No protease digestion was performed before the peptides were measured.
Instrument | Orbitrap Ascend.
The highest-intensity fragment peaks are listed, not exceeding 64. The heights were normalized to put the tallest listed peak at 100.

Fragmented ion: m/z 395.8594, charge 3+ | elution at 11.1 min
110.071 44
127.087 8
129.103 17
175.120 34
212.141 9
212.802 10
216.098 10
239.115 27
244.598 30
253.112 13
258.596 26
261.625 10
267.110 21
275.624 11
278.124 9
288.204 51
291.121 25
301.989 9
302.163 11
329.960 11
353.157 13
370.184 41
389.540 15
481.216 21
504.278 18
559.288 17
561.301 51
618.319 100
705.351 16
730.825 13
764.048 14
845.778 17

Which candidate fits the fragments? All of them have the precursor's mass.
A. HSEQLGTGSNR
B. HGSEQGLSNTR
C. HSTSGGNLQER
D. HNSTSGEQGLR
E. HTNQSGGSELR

E.

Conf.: 0.99
Fragment assignments:
110.071 → imm. H
175.120 → y1
216.098 → internal-TN
239.115 → b2
275.624 → b5-H2O++
288.204 → y2
353.157 → b3
481.216 → b4
504.278 → y4
561.301 → y5
618.319 → y6
705.351 → y7